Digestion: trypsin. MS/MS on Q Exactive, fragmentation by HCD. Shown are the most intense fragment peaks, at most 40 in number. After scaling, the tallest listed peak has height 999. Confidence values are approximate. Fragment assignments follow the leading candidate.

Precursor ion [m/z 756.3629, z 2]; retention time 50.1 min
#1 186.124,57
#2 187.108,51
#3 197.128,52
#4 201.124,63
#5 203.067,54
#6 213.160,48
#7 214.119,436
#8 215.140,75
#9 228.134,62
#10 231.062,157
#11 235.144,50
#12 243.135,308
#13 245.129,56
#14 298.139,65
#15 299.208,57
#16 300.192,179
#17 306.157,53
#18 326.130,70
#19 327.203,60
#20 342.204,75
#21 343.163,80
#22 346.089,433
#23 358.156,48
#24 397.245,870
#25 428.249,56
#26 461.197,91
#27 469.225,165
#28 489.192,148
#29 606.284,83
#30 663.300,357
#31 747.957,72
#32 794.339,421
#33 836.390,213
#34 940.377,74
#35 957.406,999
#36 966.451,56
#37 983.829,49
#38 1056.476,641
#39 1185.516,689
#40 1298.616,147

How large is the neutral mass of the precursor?
Result 1510.711 Da; calc: (m/z − 1.00728) × 2.

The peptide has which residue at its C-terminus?
Arginine, written R.

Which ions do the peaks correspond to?
186.124 [a3] | 213.160 [VL internal] | 214.119 [b3] | 215.140 [LE-CO internal] | 243.135 [LE internal] | 299.208 [a4] | 306.157 [y2] | 326.130 [MGH internal] | 327.203 [b4] | 342.204 [VLE internal] | 469.225 [y3] | 489.192 [YMGH internal] | 606.284 [y4] | 663.300 [y5] | 794.339 [y6] | 940.377 [y7-NH3] | 957.406 [y7] | 1056.476 [y8] | 1185.516 [y9] | 1298.616 [y10]

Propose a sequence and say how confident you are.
{"GGVLEVYMGHYMR": 0.99}

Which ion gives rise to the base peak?
The peak at m/z 957.406 is y7: the last 7 residues (YMGHYMR), charge 1+.

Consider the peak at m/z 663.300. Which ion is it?
Peak m/z 663.300 -> y5: the last 5 residues (GHYMR), charge 1+.